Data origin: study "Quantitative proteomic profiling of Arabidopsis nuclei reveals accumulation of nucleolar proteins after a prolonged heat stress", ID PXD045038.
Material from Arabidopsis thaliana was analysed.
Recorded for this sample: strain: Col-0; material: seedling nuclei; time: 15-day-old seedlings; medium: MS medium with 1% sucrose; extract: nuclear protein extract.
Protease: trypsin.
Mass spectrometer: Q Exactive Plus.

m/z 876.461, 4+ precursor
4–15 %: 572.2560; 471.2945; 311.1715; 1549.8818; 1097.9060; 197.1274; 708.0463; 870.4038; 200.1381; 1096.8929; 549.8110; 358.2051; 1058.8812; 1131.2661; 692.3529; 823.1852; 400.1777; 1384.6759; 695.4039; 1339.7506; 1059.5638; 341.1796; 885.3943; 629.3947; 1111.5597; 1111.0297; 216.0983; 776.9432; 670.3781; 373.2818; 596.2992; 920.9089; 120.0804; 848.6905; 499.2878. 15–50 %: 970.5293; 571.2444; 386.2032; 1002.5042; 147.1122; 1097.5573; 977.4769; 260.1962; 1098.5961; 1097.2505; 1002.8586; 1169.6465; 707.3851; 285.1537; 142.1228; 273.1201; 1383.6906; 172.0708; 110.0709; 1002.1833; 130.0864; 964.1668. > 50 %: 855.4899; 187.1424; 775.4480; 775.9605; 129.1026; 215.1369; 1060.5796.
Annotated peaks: 147.11 y1 +K, 260.20 y2 +L, 373.28 y3 +L, 187.14 y3(2+), 629.39 y6 +QGA, 855.49 y8 +PE, 970.53 y9 +D, 1098.60 y10 +K, 549.81 y10(2+), 1169.65 y11 +A, 1339.75 y13 +GL, 670.38 y13(2+), 1549.88 y15 +PL, 775.45 y15(2+), 1060.58 y21(2+), 707.39 y21(3+), 1002.18 y28(3+), 1058.88 y30(3+) +GL, 1096.89 y31(3+) +N, 215.14 b2 +IT, 386.20 b4 +NG, 499.29 b5 +L, 1383.69 b12, 692.35 b12(2+), 977.48 b18(2+), 1111.03 b21(2+) +PLG, 129.10 y1-H2O, 130.09 y1-NH3, 197.13 b2-H2O, 311.17 b3-H2O, 596.30 b6-H2O, 358.21 a4, 471.29 a5, 172.07 int. NG, 200.14 int. AK, 216.10 int. TN, 273.12 int. TNG, 285.15 int. NGL, 341.18 int. KDP, 400.18 int. NGLD, 571.24 int. PGGPFD, 110.07 immonium H, 120.08 immonium F
Peptide: ITNGLDFEDKLHPGGPFDPLGLAKDPEQGALLK, almost certain
Formula: C159H248N40O49
Explained intensity: 74%
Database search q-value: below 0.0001
Observed mass: 3501.815 Da
Order not fixed by the main ion series: I1-T2, D6-H12, P13-D18, P19-L20, P26-E27, Q28-A30